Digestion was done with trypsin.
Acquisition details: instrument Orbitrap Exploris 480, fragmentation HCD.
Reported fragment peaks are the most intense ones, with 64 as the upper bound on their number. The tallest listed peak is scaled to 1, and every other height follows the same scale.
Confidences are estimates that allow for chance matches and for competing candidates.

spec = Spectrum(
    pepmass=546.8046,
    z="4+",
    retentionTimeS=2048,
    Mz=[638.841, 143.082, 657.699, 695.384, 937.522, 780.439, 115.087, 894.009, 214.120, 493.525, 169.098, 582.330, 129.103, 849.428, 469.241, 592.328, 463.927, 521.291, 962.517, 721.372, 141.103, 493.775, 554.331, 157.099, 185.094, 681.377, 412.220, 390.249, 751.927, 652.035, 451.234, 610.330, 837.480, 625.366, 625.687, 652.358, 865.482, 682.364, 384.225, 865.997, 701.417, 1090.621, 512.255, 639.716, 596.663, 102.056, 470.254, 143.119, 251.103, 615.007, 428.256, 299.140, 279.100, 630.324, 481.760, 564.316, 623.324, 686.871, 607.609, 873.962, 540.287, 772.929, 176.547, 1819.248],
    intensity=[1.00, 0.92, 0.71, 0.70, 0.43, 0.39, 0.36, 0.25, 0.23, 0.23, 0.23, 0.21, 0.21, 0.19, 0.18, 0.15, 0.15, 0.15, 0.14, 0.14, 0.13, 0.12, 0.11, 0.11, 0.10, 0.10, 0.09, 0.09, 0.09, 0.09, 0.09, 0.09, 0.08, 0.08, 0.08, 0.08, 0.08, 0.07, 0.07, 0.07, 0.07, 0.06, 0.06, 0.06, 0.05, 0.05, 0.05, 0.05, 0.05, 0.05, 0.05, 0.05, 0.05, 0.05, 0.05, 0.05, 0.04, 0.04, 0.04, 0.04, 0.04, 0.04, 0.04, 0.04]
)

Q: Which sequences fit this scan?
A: AAAPSGGLGLLGEKLQEAMSRK
Certainty: 0.99

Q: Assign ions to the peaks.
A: 390.249 (y3); 521.291 (y4); 592.328 (y5); 721.372 (y6); 849.428 (y7); 962.517 (y8); 481.760 (y8++); 1090.621 (y9); 610.330 (y10++); 638.841 (y11++); 695.384 (y12++); 463.927 (y12+++); 751.927 (y13++); 780.439 (y14++); 865.482 (y16++); 894.009 (y17++); 937.522 (y18++); 657.699 (y19+++); 493.525 (y19++++); 681.377 (y20+++); 143.082 (b2); 214.120 (b3); 512.255 (b7); 682.364 (b9); 129.103 (y1-H2O); 630.324 (y11-NH3++); 686.871 (y12-NH3++); 115.087 (a2); 141.103 (internal-AP-CO); 157.099 (internal-PS-CO); 169.098 (internal-AP); 185.094 (internal-PS); 299.140 (internal-PSGG); 412.220 (internal-PSGGL); 428.256 (internal-LGEK); 469.241 (internal-PSGGLG); 102.056 (Imm-E); 493.775 (y19++++ iso1)